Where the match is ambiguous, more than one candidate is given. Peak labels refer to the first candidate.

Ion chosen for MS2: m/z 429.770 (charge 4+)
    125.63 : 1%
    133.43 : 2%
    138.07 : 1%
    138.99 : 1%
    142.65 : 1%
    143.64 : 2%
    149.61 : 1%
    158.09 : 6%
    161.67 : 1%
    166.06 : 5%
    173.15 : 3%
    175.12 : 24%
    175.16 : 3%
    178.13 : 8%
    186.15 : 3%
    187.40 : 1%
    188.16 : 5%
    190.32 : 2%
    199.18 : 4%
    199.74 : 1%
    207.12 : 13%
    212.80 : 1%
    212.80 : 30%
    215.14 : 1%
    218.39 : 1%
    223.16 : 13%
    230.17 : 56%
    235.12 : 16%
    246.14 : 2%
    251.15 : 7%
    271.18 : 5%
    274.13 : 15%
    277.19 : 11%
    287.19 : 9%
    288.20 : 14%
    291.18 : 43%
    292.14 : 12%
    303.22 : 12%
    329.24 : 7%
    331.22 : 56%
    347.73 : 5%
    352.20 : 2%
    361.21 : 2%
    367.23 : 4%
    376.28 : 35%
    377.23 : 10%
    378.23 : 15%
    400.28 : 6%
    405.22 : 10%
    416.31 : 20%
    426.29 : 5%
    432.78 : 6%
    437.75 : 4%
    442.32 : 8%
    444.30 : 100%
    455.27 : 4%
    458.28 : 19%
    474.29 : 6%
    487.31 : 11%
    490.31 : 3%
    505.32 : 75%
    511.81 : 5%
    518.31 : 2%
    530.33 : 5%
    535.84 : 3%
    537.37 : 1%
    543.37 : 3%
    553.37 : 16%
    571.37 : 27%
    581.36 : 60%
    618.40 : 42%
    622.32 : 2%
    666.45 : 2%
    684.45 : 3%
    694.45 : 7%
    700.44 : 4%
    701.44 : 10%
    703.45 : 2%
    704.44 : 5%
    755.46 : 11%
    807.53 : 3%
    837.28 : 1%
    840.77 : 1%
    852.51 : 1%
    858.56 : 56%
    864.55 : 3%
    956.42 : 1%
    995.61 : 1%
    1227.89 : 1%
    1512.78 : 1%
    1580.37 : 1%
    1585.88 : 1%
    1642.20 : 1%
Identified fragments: y1 = 376.28; y2 = 505.32; y3 = 618.40; y4 = 755.46; y4^2+ = 378.23; y5 = 852.51; y6^2+ = 455.27; y7^2+ = 511.81; b1 = 331.22; b2 = 444.30; b3 = 581.36; b3^2+ = 291.18; b4 = 694.45; b4^2+ = 347.73; b5 = 807.53; b6 = 864.55; b6^2+ = 432.78; y2-H2O = 487.31; b2-H2O = 426.29; a1 = 303.22; a2 = 416.31; a3 = 553.37; a4 = 666.45; PH-CO internal = 207.12; LH-CO internal = 223.16; PH internal = 235.12; LH internal = 251.15; GPH internal = 292.14; IGPH internal = 405.22; tag ion = 230.17
Likeliest peptide: [+229.1629]-TLHIIGPHIEK[+229.1629] (99%)
Bond coverage: 10 of 10 | Order not shown by the fragments: none

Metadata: The proteins underwent trypsin digestion. Spectrometer: Q Exactive HF. The peak lists were processed by MaxQuant, which moves fragments of known charge to their 1+ m/z.